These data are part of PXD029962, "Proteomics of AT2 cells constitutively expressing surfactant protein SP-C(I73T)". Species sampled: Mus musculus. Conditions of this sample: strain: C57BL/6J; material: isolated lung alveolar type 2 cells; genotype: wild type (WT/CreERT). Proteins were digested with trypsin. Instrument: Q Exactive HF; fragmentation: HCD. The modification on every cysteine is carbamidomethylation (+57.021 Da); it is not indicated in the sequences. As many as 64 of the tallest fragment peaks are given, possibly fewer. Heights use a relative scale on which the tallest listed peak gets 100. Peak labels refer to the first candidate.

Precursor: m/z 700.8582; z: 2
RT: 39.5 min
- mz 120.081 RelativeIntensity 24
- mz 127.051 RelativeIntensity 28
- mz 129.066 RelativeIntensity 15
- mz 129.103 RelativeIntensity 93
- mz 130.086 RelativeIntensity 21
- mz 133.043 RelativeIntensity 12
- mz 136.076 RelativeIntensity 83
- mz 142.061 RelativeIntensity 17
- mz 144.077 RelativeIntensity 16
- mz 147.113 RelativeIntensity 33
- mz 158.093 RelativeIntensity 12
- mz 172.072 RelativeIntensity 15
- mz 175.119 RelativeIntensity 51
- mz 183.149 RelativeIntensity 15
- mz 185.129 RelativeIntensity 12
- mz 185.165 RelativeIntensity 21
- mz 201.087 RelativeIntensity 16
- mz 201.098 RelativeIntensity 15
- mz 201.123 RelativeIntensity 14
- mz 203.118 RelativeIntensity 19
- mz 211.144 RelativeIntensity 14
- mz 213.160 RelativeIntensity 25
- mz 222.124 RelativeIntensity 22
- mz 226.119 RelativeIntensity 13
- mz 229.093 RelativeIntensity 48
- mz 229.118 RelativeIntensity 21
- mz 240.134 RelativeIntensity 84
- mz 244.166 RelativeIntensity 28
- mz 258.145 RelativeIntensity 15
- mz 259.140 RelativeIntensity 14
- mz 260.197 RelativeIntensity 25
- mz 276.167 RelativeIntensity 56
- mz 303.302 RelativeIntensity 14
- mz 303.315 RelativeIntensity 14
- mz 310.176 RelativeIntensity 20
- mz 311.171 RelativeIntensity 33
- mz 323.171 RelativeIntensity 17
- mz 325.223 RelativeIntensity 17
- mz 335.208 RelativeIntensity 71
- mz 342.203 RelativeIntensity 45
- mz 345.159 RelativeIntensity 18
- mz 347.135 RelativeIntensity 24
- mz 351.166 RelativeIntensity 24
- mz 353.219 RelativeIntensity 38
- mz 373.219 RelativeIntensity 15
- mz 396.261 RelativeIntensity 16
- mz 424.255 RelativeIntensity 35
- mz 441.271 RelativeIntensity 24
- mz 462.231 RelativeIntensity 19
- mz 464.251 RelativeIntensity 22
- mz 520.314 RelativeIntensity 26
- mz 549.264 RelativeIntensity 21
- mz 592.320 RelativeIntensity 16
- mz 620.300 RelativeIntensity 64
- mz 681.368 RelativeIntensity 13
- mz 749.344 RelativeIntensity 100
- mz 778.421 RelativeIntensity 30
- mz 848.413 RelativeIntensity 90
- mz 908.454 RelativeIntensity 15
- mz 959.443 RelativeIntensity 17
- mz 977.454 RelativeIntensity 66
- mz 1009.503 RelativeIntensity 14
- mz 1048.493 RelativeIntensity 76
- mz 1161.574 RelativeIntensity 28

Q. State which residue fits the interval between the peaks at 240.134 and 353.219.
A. The gap comes to 113.085. The residue that fits is leucine or isoleucine (L/I), residue mass 113.084.

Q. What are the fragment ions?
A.
y1-NH3	158.093
y1	175.119
LA internal	185.129
AE internal	201.087
EV-CO internal	201.123
b2-H2O	222.124
EV internal	229.118
b2	240.134
y2-NH3	259.140
y2	276.167
a3	325.223
b3-H2O	335.208
b3	353.219
a4	396.261
b4	424.255
y4	462.231
y5	549.264
y6	620.300
y7	749.344
y8	848.413
y9-H2O	959.443
y9	977.454
y10	1048.493
y11	1161.574

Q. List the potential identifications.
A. (-17.03)-QKLAEVEASGETR 99%

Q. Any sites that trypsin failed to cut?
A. Missed cleavages: 1; C-terminal to K2.